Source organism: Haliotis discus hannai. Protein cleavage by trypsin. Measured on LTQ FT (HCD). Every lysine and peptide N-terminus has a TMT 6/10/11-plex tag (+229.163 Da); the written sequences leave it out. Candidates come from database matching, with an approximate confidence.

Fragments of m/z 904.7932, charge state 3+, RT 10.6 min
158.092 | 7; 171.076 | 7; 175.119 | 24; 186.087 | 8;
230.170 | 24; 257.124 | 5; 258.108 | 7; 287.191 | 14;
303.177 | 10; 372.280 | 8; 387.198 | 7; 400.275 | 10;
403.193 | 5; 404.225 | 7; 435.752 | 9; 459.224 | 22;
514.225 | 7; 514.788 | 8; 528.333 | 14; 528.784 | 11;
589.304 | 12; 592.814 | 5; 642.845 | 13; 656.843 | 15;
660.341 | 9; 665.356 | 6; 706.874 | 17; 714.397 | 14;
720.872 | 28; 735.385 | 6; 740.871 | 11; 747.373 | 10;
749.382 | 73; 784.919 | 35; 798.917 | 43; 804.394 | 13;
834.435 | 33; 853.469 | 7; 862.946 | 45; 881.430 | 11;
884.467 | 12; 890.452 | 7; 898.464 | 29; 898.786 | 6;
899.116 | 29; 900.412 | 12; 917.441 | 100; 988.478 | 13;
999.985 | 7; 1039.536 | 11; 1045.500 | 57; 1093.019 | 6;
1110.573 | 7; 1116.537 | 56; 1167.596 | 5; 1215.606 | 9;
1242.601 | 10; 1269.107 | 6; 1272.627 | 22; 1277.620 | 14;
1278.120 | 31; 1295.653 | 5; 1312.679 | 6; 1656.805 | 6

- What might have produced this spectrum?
  GLQGERGEAGQQGVAGAP[Oxidation]GSAGQTGAR
Match confidence: fairly high

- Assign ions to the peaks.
  917.441 y10, 749.382 b13^2+, 1045.500 y12, 1116.537 y13, 862.946 b16^2+, 798.917 b14^2+, 834.435 b15^2+, 899.116 prec-NH3^3+, 898.464 b17^2+, 720.872 b12^2+, 230.170 whole tag, 175.119 y1, 459.224 y10^2+, 1272.627 y15, 656.843 b11^2+, 528.333 b3, 714.397 b5, 287.191 b1, 988.478 y11, 804.394 y9, 589.304 y6, 900.412 y10-NH3, 740.871 b13-NH3^2+, 528.784 b8^2+, 1039.536 b8-NH3, 747.373 y8, 303.177 y3, 400.275 b2, 660.341 y7, 435.752 b6^2+, 1215.606 y14, 372.280 a2, 186.087 int(QG), 1110.573 b9-NH3, 404.225 y4, 514.225 int(P[Oxidation]GSAGQ), 387.198 y4-NH3, 258.108 int(GEA), 999.985 y22^2+, 158.092 y1-NH3, 171.076 int(P[Oxidation]G), 853.469 b6-NH3, 898.786 prec-H2O^3+, 1312.679 b11, 1093.019 y24^2+, 1656.805 y19, 257.124 int(QQ), 1167.596 b10-NH3, 592.814 b10^2+, 1295.653 b11-NH3

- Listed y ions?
  y1, y3, y4, y6, y7, y8, y9, y10, y11, y12, y13, y14, y15, y19, y22 and y24.